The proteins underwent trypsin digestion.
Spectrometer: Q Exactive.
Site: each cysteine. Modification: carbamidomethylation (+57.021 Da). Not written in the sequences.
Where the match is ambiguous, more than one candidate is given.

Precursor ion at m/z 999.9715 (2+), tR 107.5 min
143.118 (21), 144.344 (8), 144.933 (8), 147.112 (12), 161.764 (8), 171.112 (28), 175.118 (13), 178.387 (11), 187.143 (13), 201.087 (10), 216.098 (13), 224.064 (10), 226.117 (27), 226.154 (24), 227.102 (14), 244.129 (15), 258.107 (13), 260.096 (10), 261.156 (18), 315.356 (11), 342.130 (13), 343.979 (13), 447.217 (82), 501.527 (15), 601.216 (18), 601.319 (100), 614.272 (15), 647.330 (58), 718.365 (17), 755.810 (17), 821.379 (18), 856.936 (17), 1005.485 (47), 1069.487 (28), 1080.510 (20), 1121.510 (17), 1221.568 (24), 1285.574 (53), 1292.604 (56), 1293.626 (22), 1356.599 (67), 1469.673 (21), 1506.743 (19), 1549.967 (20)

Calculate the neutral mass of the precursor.
The neutral mass is 1997.928 Da, from (m/z − 1.00728) × 2.

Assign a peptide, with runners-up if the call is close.
GIEETLATDGM[+15.9949]FASIGENK
Match confidence: 0.99
Other candidates: none close

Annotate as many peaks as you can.
447.217 -> y4; 1356.599 -> y13; 647.330 -> y6; 1292.604 -> y13-64; 1285.574 -> y12; 171.112 -> b2; 1069.487 -> y10; 1221.568 -> y12-64; 143.118 -> a2; 1469.673 -> y14; 261.156 -> y2; 718.365 -> y7; 244.129 -> y2-17; 147.112 -> y1